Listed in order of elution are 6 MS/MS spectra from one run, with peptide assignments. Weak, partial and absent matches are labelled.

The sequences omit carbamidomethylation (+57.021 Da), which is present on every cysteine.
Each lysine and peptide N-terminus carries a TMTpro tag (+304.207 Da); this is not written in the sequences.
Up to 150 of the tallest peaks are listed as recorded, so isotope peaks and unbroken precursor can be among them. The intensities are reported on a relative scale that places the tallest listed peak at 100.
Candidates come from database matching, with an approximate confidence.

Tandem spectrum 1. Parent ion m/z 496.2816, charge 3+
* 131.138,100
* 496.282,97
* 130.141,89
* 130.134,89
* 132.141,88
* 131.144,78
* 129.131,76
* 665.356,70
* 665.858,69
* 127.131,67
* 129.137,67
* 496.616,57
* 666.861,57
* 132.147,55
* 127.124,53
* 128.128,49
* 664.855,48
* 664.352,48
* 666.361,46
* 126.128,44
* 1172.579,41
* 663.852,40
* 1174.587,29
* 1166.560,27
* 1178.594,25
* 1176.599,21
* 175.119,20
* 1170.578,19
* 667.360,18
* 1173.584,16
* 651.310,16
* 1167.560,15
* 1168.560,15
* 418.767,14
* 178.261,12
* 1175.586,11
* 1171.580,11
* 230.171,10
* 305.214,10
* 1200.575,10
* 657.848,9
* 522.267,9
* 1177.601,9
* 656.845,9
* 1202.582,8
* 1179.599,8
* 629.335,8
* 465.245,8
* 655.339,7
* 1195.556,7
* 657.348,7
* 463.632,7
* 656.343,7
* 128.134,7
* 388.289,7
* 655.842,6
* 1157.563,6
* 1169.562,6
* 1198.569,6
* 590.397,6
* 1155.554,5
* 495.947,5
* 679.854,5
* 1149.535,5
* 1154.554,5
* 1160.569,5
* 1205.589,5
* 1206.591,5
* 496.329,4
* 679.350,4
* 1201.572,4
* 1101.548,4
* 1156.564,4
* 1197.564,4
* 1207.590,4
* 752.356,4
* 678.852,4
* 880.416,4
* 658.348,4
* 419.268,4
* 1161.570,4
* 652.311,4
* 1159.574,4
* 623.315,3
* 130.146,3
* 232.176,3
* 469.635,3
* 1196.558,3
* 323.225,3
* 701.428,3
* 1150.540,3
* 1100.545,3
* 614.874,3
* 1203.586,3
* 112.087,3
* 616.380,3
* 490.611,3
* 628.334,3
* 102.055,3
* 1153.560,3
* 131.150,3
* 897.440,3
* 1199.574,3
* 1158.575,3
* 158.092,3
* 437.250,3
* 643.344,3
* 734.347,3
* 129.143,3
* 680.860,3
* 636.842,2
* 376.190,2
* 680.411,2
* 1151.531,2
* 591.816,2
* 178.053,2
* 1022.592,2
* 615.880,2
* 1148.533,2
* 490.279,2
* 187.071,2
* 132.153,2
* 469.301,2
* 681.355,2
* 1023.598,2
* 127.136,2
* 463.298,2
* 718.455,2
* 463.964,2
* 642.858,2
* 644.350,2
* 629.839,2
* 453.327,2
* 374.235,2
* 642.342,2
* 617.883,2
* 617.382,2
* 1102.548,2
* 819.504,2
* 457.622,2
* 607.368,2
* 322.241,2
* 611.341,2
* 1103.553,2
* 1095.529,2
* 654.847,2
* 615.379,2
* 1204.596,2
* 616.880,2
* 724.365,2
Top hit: CGETQKR
Probability: 0.90
Bonds covered: 6 of 6
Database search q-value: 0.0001
Organism: Mus musculus
Precursor neutral mass: 1485.823 Da
Peaks accounted for: imm E (102.055) | imm R-NH3 (112.087) | tag reporter (126.128) | tag reporter (127.124) | tag reporter (127.131) | tag reporter (127.136) | tag reporter (128.128) | tag reporter (128.134) | tag reporter (129.131) | tag reporter (129.137) | tag reporter (129.143) | tag reporter (130.134) | tag reporter (130.141) | tag reporter (130.146) | tag reporter (131.138) | tag reporter (131.144) | tag reporter (131.150) | tag reporter (132.141) | tag reporter (132.147) | tag reporter (132.153) | y1-NH3 (158.092) | y1 (175.119) | tag ion (305.214) | y4++ (418.767) | y4++ M+1 (419.268) | a1 (437.250) | b1 (465.245) | p-H2O+++ (490.279) | p-NH3+++ (490.611) | p+++ (496.282) | p+++ M+1 (496.616) | b2 (522.267) | y2-NH3 (590.397) | a3 (623.315) | b3 (651.310) | b3 M+1 (652.311) | y3-NH3 (718.455) | a4 (724.365) | b4-H2O (734.347) | b4 (752.356) | y4-NH3 (819.504) | b5 (880.416) | y6 (1022.592) | y6 M+1 (1023.598)

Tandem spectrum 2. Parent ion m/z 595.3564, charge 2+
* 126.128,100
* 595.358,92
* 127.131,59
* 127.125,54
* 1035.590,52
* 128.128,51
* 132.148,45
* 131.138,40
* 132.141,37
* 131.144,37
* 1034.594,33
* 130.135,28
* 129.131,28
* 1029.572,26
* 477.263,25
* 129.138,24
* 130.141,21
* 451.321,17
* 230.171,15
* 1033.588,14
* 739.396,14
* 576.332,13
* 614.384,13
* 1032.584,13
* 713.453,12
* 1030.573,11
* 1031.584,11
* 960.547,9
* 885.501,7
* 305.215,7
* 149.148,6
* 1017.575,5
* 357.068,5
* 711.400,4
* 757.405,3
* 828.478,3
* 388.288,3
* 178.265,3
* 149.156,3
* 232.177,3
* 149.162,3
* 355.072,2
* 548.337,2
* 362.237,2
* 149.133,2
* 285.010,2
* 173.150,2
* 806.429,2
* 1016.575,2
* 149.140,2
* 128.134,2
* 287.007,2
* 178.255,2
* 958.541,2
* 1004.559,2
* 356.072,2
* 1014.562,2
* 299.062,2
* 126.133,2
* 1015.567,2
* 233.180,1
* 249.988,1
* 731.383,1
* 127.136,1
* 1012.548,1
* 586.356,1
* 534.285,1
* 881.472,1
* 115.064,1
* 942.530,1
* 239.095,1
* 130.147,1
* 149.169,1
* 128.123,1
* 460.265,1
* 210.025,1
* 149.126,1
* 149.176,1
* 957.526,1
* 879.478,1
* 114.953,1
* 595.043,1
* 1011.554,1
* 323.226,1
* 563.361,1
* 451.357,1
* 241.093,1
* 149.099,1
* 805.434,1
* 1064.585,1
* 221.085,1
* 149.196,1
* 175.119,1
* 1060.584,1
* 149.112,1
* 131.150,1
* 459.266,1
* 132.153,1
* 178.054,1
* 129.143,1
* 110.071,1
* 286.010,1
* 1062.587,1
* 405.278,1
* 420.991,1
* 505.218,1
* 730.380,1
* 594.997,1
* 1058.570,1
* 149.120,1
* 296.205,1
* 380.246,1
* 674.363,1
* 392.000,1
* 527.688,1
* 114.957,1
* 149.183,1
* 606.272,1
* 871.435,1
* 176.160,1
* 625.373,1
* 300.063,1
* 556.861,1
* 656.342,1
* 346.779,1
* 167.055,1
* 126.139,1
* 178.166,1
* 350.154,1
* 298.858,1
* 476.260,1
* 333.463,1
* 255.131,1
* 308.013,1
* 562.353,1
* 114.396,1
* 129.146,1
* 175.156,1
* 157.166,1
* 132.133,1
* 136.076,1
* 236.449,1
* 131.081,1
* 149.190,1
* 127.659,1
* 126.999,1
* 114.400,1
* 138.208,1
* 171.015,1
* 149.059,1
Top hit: unidentified
Precursor neutral mass: 1188.698 Da

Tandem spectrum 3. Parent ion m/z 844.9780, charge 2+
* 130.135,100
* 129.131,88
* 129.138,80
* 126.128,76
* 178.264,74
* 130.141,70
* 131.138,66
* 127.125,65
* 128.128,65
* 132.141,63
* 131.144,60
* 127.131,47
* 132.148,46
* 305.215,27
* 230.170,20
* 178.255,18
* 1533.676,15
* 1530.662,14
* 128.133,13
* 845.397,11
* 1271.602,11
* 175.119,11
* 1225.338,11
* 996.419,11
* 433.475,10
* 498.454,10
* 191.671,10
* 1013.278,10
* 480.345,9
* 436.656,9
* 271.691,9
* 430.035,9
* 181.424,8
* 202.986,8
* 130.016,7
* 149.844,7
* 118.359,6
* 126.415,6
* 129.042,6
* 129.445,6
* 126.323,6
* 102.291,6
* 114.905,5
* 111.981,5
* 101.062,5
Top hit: unidentified
Precursor neutral mass: 1687.941 Da

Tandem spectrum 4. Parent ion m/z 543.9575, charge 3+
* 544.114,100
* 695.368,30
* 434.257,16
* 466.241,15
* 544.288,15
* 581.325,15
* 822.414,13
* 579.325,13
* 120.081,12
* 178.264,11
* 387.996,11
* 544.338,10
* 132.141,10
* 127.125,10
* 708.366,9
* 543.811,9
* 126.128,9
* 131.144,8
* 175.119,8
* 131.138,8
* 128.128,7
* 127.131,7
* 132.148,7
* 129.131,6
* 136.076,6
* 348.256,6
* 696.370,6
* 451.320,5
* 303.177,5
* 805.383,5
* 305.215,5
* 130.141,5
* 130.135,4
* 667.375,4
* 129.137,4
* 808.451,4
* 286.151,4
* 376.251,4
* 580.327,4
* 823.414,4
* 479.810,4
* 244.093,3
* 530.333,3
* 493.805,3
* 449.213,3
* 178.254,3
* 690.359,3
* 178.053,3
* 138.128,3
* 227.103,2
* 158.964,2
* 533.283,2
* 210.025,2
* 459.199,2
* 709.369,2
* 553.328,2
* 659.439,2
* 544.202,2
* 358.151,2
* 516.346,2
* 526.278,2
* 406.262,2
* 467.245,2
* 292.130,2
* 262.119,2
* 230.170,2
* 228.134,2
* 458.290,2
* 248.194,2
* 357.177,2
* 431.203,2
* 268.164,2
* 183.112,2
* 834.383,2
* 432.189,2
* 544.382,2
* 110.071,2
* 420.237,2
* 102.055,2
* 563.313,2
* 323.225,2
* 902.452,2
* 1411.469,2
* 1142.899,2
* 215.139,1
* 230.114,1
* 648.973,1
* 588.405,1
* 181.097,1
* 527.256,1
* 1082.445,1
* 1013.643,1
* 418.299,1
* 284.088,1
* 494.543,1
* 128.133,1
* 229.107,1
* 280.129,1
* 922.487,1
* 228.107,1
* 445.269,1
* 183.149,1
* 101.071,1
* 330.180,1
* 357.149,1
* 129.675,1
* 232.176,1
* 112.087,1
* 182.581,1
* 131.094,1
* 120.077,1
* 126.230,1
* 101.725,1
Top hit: EFNLNELYQR
Probability: 0.99
Bonds covered: 9 of 9
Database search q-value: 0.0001
Organism: Mus musculus
Precursor neutral mass: 1628.851 Da
Peaks accounted for: imm Q (101.071) | imm E (102.055) | imm R-NH3 (112.087) | imm F (120.081) | tag reporter (126.128) | tag reporter (127.125) | tag reporter (127.131) | tag reporter (128.128) | tag reporter (128.133) | tag reporter (129.131) | tag reporter (129.137) | tag reporter (130.135) | tag reporter (130.141) | tag reporter (131.138) | tag reporter (131.144) | tag reporter (132.141) | tag reporter (132.148) | imm Y (136.076) | y1 (175.119) | int. NL (228.134) | int. NE (244.093) | int. FN (262.119) | y2-NH3 (286.151) | int. YQ (292.130) | y2 (303.177) | tag ion (305.215) | int. LNE (357.177) | a1 (406.262) | b1 (434.257) | y3-NH3 (449.213) | y3 (466.241) | y3 M+1 (467.245) | a2 (553.328) | b2-H2O (563.313) | y4 (579.325) | y4 M+1 (580.327) | b2 (581.325) | a3 (667.375) | y5-H2O (690.359) | b3 (695.368) | b3 M+1 (696.370) | y5 (708.366) | y5 M+1 (709.369) | y6-NH3 (805.383) | b4 (808.451) | y6 (822.414) | y6 M+1 (823.414) | b5 (922.487)

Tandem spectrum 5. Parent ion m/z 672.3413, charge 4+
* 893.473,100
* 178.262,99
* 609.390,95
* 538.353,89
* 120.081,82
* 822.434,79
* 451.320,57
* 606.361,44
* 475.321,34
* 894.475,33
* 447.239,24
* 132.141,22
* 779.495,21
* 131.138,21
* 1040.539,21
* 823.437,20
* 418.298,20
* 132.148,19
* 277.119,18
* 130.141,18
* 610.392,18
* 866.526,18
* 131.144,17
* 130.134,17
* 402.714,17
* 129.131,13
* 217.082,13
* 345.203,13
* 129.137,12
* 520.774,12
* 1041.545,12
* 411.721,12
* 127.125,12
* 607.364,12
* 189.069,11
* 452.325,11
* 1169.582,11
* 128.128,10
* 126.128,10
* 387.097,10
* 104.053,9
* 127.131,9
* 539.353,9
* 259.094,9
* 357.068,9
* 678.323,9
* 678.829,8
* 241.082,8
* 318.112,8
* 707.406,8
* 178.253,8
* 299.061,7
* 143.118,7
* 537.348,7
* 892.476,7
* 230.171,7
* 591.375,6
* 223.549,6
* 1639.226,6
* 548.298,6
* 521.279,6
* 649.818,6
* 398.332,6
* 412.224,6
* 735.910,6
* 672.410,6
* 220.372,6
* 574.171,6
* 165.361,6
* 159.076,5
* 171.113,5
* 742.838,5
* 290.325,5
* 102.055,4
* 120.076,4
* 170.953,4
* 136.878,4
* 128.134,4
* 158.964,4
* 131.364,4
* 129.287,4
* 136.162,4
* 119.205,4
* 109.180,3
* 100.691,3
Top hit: unidentified
Precursor neutral mass: 2685.336 Da

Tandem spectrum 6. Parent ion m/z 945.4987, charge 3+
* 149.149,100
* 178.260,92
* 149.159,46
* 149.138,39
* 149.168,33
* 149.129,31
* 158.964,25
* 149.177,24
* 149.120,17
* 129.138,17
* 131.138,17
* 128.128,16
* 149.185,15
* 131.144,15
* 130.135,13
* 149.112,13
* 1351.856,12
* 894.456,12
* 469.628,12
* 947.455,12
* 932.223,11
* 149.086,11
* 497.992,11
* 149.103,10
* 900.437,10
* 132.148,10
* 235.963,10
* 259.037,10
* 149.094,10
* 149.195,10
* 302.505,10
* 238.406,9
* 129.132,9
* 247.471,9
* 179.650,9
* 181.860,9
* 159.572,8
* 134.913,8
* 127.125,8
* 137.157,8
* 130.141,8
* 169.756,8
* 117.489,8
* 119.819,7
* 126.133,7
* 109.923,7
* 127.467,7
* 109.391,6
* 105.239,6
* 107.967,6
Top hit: no confident match
Precursor neutral mass: 2833.474 Da

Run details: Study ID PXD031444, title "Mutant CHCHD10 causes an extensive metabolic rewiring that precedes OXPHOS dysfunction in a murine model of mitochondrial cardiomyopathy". The sample comes from Mus musculus. Recorded for this sample: material: heart. Cleavage enzyme: trypsin. Instrument: Orbitrap Fusion Lumos, HCD.